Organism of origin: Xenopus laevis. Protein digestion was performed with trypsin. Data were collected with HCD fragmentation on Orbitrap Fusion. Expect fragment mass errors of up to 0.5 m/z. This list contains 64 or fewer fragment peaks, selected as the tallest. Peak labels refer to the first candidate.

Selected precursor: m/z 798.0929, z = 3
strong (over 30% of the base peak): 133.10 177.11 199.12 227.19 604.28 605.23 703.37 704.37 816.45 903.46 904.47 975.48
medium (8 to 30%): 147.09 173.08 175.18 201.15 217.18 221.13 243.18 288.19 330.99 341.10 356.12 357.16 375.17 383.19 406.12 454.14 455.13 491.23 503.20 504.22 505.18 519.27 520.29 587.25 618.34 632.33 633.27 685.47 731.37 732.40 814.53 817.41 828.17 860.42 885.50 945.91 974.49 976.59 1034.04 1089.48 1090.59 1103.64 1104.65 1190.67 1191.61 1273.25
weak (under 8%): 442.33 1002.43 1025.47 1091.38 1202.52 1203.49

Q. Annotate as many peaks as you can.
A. [(175.18, "y1 +R"), (288.19, "y2 +L"), (375.17, "y3 +S"), (503.20, "y4 +Q"), (604.28, "y5 +T"), (703.37, "y6 +V"), (816.45, "y7 +L"), (903.46, "y8 +S"), (1103.64, "y10 +EA"), (1190.67, "y11 +S"), (227.19, "b2 +II"), (356.12, "b3 +E"), (519.27, "b4 +Y"), (632.33, "b5 +L"), (731.37, "b6 +V"), (1089.48, "b9 +QDD"), (1202.52, "b10 +L"), (945.91, "b17^2"), (885.50, "y8-H2O"), (199.12, "a2"), (491.23, "a4"), (974.49, "y9 or b8"), (520.29, "b4 13C"), (605.23, "y5 13C"), (704.37, "y6 13C"), (817.41, "y7 13C"), (904.47, "y8 13C"), (1104.65, "y10 13C"), (1191.61, "y11 13C"), (1203.49, "b10 13C")]

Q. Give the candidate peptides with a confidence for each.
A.
- IIEYLVQDDLSEASLVTQSLR, probability 99%

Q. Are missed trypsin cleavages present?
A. No.